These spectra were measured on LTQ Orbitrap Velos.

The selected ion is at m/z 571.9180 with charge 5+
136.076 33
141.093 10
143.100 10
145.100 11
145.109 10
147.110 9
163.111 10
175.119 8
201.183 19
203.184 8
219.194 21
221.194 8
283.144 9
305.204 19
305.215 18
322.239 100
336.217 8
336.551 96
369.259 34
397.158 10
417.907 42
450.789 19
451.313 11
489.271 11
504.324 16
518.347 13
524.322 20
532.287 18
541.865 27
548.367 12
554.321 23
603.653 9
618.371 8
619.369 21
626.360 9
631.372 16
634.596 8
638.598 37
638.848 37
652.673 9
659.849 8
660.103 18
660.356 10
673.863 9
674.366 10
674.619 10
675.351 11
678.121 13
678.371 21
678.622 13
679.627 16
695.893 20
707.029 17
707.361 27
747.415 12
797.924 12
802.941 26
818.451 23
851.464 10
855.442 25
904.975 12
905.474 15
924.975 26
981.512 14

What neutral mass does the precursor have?
Applying (m/z − 1.00728) × 5 yields 2854.554 Da.

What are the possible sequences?
(+304.21)-K(+304.21)YFVDEVDEDK(+304.21)RPFR (firm)

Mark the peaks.
136.076 Y immonium; 175.119 y1; 305.215 intact tag; 336.551 y5^3; 369.259 b1^2; 417.907 y7^3; 450.789 b2^2; 489.271 y9^3; 504.324 y5^2; 524.322 b3^2; 532.287 y10^3; 603.653 y12^3; 626.360 y7^2; 631.372 b5^2; 652.673 y13^3; 675.351 y8-NH3^2; 695.893 b6^2; 707.029 y14^3; 707.361 y14^3 13C; 797.924 y10^2; 802.941 b8^2; 855.442 y11^2; 904.975 y12^2; 905.474 y12^2 13C; 924.975 b10^2